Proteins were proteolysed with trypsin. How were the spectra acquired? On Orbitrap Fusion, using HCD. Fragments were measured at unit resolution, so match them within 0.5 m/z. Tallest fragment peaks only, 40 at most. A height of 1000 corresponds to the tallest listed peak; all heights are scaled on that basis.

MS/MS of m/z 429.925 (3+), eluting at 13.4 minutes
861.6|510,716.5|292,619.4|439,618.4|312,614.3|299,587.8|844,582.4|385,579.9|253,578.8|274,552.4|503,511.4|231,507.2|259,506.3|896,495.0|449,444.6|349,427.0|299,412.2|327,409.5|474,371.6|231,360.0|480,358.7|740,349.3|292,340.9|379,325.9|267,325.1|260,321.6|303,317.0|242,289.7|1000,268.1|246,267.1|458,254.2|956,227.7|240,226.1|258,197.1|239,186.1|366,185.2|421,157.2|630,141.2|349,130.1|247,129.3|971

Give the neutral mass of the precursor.
1286.753 Da; that is (m/z − 1.00728) times 3.

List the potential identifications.
LANKLELGSSKK
Confidence in the match: 99%

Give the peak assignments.
157.2 [a2], 185.2 [b2], 427.0 [b4], 506.3 [y5], 552.4 [y10++], 578.8 [y11-H2O++], 587.8 [y11++], 619.4 [y6], 861.6 [y8]